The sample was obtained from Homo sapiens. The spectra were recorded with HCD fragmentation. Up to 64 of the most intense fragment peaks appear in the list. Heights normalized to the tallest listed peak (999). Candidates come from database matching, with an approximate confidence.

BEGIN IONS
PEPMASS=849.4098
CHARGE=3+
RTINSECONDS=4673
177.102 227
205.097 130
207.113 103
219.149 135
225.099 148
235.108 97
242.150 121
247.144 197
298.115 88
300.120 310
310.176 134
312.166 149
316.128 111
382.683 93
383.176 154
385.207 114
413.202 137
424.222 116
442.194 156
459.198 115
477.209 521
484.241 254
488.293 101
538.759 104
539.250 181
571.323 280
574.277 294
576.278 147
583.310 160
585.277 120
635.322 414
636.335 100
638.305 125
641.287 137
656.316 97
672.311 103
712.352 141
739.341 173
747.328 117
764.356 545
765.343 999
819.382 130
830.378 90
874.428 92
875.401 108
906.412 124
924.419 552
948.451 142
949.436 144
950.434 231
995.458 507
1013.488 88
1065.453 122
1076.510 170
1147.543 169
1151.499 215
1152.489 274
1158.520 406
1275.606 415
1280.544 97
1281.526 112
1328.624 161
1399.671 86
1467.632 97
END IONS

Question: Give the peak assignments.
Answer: {"477.209": "y4", "576.278": "y5 +V", "739.341": "y6 +Y", "924.419": "y8 +GQ", "995.458": "y9 +A", "1158.520": "y10 +Y", "1328.624": "y12 +GL", "1399.671": "y13 +A", "247.144": "b2 +VF", "488.293": "b4 +LQ", "635.322": "b5 +M[Oxidation]", "948.451": "b8 +PSE", "1076.510": "b9 +Q", "1147.543": "b10 +A", "1275.606": "b12 +AG", "235.108": "y2-H2O", "459.198": "y4-H2O", "906.412": "y8-H2O", "571.323": "b5-CH4SO", "219.149": "a2", "242.150": "int(AGL)", "442.194": "int(PSEQ)"}

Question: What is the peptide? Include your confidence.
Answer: VFLQM[Oxidation]PSEQAAGLYAGQYVHSSF [very high]

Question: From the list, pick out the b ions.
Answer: b2, b4, b5, b8, b9, b10 and b12.